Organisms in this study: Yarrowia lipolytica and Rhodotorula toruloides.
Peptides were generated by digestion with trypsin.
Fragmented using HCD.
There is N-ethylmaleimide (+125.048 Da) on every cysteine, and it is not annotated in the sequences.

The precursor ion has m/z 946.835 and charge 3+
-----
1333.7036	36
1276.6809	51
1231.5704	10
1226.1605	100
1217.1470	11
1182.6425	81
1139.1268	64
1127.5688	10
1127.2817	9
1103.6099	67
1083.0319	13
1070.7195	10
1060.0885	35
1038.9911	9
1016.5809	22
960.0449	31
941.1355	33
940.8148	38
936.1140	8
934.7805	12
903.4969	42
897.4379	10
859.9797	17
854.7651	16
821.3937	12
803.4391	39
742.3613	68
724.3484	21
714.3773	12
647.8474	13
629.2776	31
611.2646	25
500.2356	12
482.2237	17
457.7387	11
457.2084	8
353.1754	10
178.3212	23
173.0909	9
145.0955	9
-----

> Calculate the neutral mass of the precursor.
The expression (m/z − 1.00728) × 3 evaluates to 2837.483 Da.

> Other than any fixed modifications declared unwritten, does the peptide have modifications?
Nope.

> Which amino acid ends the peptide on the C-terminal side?
R (arginine).

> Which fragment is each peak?
y_25++ (1226.1605) | y_24++ (1182.6425) | y_22++ (1103.6099) | y_23++ (1139.1268) | y_26++ (1276.6809) | y_18++ (903.4969) | y_16++ (803.4391) | precursor-H2O+++ (940.8148) | y_27++ (1333.7036) | y_21++ (1060.0885) | y_19++ (960.0449) | y_20++ (1016.5809) | y_17++ (859.9797) | y_13++ (647.8474) | y_9++ (457.7387) | y_25-H2O++ (1217.1470) | y_9-NH3 (897.4379) | a_2 (145.0955) | b_2 (173.0909) | b_5-H2O (457.2084)

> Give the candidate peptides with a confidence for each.
TANTSSASSLLSLPTLPSPVPTSPGGSRR - 99%

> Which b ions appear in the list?
b2.